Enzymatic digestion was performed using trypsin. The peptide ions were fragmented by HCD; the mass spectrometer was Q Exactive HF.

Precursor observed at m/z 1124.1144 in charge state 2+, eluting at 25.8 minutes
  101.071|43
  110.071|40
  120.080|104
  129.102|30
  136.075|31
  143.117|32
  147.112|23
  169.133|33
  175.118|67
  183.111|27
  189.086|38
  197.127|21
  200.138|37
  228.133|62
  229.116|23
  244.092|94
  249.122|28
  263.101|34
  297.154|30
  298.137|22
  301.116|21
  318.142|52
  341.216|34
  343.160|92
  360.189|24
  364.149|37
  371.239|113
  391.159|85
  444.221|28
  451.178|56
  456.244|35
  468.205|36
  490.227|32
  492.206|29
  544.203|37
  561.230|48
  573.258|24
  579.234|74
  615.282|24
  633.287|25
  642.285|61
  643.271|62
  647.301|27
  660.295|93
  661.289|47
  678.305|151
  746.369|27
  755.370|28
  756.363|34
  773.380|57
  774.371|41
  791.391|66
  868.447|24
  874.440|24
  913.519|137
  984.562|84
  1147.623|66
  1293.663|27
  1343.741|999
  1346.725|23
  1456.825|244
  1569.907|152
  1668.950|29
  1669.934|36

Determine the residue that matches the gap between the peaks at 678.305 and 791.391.
A residue mass of 113.084, that of leucine or isoleucine (L/I), matches the observed gap of 113.086.

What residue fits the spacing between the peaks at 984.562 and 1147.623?
Observed 163.061, residue mass 163.063, matched to tyrosine (Y).

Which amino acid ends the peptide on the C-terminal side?
Arginine, R.

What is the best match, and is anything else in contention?
#1 STFDQVILPVYAPAQFVPVR, 99%

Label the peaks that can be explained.
175.118: y_1, 371.239: y_3, 913.519: y_8, 984.562: y_9, 1147.623: y_10, 1343.741: y_12, 1456.825: y_13, 1569.907: y_14, 189.086: b_2, 451.178: b_4, 579.234: b_5, 678.305: b_6, 791.391: b_7, 318.142: b_3-H2O, 561.230: b_5-H2O, 660.295: b_6-H2O, 773.380: b_7-H2O, 169.133: internal PV-CO, 197.127: internal PV, 200.138: internal QV-CO, 228.133: internal QV, 244.092: internal DQ, 249.122: internal TF, 263.101: internal FD, 297.154: internal PAQ, 341.216: internal QVI, 343.160: internal DQV, 360.189: internal PVY, 364.149: internal TFD, 391.159: internal FDQ, 444.221: internal PAQF, 456.244: internal DQVI, 490.227: internal FDQV, 492.206: internal TFDQ, 101.071: immonium Q, 120.080: immonium F, 136.075: immonium Y

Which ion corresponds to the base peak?
Ion y_12 is the peak at m/z 1343.741: the last 12 residues (PVYAPAQFVPVR), charge 1+.